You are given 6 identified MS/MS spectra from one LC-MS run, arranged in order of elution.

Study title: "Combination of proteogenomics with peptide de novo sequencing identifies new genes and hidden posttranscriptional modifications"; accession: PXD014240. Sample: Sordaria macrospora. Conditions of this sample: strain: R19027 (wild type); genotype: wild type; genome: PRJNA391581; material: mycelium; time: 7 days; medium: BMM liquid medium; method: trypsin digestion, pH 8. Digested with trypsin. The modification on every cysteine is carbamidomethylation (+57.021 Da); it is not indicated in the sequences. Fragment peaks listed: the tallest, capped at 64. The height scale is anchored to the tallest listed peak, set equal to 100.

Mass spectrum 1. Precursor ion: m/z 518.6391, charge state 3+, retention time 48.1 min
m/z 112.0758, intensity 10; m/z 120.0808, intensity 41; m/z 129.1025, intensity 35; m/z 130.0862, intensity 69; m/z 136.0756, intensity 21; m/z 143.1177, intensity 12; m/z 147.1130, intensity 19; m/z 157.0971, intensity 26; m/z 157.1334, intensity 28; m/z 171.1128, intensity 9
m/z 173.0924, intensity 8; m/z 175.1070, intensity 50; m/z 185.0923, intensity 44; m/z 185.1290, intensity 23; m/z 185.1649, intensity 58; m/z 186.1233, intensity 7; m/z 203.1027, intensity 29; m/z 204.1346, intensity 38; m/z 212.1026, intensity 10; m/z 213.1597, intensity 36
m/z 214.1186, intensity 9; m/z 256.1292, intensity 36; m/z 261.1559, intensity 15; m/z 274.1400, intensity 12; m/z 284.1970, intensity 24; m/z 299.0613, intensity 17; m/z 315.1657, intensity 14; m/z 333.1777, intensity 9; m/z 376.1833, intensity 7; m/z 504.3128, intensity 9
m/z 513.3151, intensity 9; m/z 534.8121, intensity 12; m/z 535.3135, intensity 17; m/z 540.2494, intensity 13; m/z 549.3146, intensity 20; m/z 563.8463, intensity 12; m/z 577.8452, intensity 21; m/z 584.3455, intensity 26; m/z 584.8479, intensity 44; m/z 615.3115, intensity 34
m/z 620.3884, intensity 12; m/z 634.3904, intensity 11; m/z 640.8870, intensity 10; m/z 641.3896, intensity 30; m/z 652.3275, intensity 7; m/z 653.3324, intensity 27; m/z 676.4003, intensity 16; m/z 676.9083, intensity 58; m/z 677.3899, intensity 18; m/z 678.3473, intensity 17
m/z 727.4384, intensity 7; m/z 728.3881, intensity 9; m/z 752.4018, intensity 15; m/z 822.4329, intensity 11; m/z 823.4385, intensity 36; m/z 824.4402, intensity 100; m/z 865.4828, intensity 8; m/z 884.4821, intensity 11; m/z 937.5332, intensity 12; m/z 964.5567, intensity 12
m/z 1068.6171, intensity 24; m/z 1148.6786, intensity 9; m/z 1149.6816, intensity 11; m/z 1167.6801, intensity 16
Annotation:
147.1130,y1
204.1346,y2
333.1777,y3
615.3115,y6
728.3881,y7
1068.6171,y10
534.8121,y10++
1167.6801,y11
584.3455,y11++
640.8870,y12++
676.4003,y13++
203.1027,b2
274.1400,b3
129.1025,y1-H2O
130.0862,y1-NH3
186.1233,y2-H2O
315.1657,y3-H2O
1149.6816,y11-H2O
185.0923,b2-H2O
256.1292,b3-H2O
175.1070,a2
284.1970,internal-AIV
Likeliest peptide: TTAIVALRLPGQEGK (99%)
Neutral mass: 1552.895 Da

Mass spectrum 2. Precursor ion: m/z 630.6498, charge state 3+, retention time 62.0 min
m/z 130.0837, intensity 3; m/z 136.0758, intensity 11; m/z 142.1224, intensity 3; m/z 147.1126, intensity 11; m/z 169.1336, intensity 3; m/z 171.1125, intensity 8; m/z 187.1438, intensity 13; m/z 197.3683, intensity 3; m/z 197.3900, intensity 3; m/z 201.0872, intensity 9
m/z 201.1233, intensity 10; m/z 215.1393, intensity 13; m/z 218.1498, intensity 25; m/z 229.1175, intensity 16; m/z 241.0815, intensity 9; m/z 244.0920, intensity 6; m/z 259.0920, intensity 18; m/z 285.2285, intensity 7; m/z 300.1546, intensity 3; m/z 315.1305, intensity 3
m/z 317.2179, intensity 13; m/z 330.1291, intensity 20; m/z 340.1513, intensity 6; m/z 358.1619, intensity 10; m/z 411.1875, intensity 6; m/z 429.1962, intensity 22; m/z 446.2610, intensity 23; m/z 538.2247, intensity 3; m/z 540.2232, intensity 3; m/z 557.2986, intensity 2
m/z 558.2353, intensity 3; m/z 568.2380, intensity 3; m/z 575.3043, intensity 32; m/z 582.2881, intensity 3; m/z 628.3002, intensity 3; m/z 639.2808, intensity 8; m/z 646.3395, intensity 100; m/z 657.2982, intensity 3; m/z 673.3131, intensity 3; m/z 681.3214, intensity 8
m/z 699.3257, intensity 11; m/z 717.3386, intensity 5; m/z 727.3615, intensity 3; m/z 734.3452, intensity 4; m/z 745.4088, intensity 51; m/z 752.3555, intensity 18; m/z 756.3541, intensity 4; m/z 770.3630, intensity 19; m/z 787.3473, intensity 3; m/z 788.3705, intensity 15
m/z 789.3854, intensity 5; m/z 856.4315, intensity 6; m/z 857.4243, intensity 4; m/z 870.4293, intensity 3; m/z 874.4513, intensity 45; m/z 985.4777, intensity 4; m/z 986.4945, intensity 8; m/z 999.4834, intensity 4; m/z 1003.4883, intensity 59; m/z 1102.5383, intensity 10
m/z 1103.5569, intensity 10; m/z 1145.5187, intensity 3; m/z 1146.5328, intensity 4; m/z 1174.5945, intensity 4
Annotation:
147.1126,y1
218.1498,y2
317.2179,y3
446.2610,y4
575.3043,y5
646.3395,y6
745.4088,y7
874.4513,y8
1003.4883,y9
215.1393,b2
717.3386,b8
788.3705,b9
1145.5187,b12
130.0837,y1-NH3
201.1233,y2-NH3
557.2986,y5-H2O
856.4315,y8-H2O
857.4243,y8-NH3
985.4777,y9-H2O
699.3257,b8-H2O
770.3630,b9-H2O
187.1438,a2
171.1125,internal-AV
201.0872,internal-AE
229.1175,internal-VE
241.0815,internal-EE-H2O
244.0920,internal-ADG
259.0920,internal-EE
300.1546,internal-AVE
315.1305,internal-ADGA
330.1291,internal-AEE
340.1513,internal-VEE-H2O
358.1619,internal-VEE
429.1962,internal-AVEE
Likeliest peptide: LTSTADGAAVEEVAEEVAK (99%)
Neutral mass: 1888.928 Da

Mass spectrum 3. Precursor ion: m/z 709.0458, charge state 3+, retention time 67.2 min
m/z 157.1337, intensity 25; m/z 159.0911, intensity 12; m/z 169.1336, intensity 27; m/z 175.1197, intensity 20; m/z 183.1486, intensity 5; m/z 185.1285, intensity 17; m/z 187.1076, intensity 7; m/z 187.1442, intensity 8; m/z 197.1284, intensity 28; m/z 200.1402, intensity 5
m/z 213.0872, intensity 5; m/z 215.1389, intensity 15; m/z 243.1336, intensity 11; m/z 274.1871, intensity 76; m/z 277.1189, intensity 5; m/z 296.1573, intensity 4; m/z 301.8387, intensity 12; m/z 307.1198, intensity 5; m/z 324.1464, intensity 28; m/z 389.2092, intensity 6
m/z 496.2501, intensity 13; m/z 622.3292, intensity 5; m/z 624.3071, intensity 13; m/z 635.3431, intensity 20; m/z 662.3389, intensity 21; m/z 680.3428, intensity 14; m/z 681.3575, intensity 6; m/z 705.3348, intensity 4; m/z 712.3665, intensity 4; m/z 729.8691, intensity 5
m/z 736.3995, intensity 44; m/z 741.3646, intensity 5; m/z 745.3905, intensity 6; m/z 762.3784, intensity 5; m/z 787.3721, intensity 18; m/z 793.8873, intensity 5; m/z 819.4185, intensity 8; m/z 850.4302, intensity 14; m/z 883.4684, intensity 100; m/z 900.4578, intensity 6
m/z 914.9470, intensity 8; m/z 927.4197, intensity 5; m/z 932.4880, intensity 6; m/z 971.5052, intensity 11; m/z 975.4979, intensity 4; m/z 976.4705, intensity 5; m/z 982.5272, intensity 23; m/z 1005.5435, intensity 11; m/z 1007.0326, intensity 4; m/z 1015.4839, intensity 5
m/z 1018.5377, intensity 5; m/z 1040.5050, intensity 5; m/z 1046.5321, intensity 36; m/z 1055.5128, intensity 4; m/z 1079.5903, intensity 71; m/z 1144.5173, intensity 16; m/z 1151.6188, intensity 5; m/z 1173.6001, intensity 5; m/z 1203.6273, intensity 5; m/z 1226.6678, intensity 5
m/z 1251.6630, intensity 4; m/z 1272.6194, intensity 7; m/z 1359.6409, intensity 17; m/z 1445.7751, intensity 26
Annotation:
175.1197,y1
274.1871,y2
389.2092,y3
635.3431,y5
736.3995,y6
883.4684,y7
982.5272,y8
1079.5903,y9
1251.6630,y11
1445.7751,y13
324.1464,b2
680.3428,b5
975.4979,b8
1046.5321,b9
819.4185,b14++
662.3389,b5-H2O
1018.5377,a9
169.1336,internal-PV-CO
197.1284,internal-PV
296.1573,internal-PPT
159.0911,Imm-W
Likeliest peptide: WHDKIPPTAPVFTFVDVR (99%)
Neutral mass: 2124.116 Da
Probably mixed in: ALLELQVSKEDLYQSFSR (3+, m/z 709.38): b2 185.1285, y4 496.2501, y5 624.3071, y6 787.3721, y8 1015.4839, y9 1144.5173, y10 1272.6194, y11 1359.6409

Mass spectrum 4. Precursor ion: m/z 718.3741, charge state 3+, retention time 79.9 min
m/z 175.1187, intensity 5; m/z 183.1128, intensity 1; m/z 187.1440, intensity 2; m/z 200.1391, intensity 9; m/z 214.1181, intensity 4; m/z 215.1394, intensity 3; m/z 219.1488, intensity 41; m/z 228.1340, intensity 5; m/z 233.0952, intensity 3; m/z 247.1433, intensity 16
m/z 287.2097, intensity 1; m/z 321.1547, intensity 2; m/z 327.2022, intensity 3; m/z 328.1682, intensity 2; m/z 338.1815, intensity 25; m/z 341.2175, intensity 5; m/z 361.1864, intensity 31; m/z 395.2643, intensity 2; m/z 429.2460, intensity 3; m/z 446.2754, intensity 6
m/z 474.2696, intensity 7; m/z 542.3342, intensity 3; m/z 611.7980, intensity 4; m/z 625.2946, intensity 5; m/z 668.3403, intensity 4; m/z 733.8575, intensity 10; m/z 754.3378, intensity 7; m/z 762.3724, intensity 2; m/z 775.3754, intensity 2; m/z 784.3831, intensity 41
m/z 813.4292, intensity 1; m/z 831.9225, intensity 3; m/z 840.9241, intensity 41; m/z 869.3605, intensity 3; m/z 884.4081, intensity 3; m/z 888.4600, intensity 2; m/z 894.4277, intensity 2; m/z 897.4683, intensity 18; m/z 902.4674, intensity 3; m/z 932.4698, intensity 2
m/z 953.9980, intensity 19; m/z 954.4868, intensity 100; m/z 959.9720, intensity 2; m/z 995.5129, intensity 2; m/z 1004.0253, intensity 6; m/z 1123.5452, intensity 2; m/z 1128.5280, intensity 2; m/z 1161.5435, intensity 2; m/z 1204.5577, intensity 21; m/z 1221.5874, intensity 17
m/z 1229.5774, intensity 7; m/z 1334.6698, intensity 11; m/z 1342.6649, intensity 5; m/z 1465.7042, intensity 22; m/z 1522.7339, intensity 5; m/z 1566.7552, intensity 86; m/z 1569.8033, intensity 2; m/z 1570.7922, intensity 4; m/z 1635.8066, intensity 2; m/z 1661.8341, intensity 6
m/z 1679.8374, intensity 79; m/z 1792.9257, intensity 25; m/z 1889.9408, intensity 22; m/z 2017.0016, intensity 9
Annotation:
175.1187,y1
338.1815,y2
625.2946,y5
754.3378,y6
869.3605,y7
1221.5874,y10
1334.6698,y11
1465.7042,y12
1566.7552,y13
1679.8374,y14
1792.9257,y15
247.1433,b2
361.1864,b3
474.2696,b4
321.1547,y2-NH3
1204.5577,y10-NH3
775.3754,y13-NH3++
1661.8341,y14-H2O
888.4600,y15-NH3++
1889.9408,y16-NH3
219.1488,a2
446.2754,a4
187.1440,internal-LT-CO
200.1391,internal-NL-CO
214.1181,internal-VN
215.1394,internal-LT
228.1340,internal-NL
233.0952,internal-TM
327.2022,internal-VNL
341.2175,internal-NLL
Likeliest peptide: FVNLLTMIPVRDETGEYR (99%)
Neutral mass: 2152.100 Da

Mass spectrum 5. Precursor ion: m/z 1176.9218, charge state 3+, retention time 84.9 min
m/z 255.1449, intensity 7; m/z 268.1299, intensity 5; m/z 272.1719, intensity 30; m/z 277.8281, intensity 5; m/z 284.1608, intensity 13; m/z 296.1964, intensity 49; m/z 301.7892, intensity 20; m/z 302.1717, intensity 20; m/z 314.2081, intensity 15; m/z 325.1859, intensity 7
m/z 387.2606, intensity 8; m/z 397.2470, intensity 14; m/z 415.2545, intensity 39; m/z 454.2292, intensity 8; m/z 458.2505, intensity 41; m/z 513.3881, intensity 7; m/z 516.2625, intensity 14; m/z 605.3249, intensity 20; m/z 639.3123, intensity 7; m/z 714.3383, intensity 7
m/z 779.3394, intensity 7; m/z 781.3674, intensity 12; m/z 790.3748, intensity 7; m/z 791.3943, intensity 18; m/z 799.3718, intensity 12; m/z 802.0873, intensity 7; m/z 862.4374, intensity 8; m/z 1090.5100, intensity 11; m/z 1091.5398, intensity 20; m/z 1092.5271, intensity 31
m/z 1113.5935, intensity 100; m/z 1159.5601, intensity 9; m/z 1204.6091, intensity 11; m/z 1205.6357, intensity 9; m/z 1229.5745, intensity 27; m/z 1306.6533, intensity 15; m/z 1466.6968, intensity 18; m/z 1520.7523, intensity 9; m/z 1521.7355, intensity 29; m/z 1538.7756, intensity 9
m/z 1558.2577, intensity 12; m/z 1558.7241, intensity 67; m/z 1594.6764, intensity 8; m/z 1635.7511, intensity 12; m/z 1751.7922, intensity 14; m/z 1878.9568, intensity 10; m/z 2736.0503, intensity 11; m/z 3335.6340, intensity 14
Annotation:
272.1719,y2
458.2505,y3
605.3249,y4
791.3943,y5
862.4374,y6
1091.5398,y8
1204.6091,y9
1520.7523,y12
314.2081,b3
415.2545,b4
255.1449,y2-NH3
296.1964,b3-H2O
397.2470,b4-H2O
387.2606,a4
284.1608,internal-SIT-H2O
302.1717,internal-SIT
325.1859,internal-PQV
454.2292,internal-PQVE
639.3123,internal-PQVENA
Likeliest peptide: LSITPSPQVENAVAENKDDSQTITQAWFWPR (90%)
Neutral mass: 3527.744 Da

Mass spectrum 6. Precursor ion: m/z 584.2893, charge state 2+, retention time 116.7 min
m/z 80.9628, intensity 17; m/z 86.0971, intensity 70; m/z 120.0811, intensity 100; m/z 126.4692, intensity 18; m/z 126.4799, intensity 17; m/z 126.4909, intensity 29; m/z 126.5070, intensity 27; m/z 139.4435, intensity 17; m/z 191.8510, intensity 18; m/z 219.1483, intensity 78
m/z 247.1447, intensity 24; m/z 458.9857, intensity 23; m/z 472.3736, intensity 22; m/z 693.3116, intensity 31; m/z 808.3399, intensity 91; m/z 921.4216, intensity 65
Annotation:
693.3116,y5
808.3399,y6
921.4216,y7
247.1447,b2
219.1483,a2
86.0971,Imm-L/I
120.0811,Imm-F
Likeliest peptide: VFIDEEYPR (90%)
Neutral mass: 1166.564 Da